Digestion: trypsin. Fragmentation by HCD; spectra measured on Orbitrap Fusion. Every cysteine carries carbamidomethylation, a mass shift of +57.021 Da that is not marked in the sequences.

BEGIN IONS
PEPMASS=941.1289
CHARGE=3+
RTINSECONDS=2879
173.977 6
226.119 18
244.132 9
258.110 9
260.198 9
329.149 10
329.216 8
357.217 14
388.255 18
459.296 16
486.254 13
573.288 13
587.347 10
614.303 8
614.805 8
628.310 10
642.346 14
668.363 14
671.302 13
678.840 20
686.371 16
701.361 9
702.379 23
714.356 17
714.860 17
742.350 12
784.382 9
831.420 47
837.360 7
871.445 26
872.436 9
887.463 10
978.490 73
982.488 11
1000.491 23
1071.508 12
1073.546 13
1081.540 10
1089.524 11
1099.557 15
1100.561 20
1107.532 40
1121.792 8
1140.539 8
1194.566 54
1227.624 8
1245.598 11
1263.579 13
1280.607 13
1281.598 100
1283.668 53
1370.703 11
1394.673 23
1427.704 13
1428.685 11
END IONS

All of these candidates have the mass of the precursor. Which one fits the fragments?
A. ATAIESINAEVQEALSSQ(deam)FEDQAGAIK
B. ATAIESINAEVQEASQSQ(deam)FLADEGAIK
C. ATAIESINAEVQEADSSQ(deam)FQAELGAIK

It's A: ATAIESINAEVQEALSSQ(deam)FEDQAGAIK. Matching the b and y ions to the spectrum gives 21 for A, 13 for B and 13 for C.

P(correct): 99%
Identified fragments: 260.198 is y(2)+ | 388.255 is y(4)+ | 459.296 is y(5)+ | 587.347 is y(6)+ | 702.379 is y(7)+ | 831.420 is y(8)+ | 978.490 is y(9)+ | 1107.532 is y(10)+ | 1194.566 is y(11)+ | 1281.598 is y(12)+ | 1394.673 is y(13)+ | 244.132 is b(3)+ | 357.217 is b(4)+ | 486.254 is b(5)+ | 573.288 is b(6)+ | 686.371 is b(7)+ | 871.445 is b(9)+ | 1000.491 is b(10)+ | 1099.557 is b(11)+ | 1227.624 is b(12)+ | 1427.704 is b(14)+ | 1089.524 is y(10)-H2O+ | 1263.579 is y(12)-H2O+ | 226.119 is b(3)-H2O+ | 668.363 is b(7)-H2O+ | 982.488 is b(10)-H2O+ | 329.216 is a(4)+ | 258.110 is internal QE | 329.149 is internal QEA | 1100.561 is b(11)+ 13C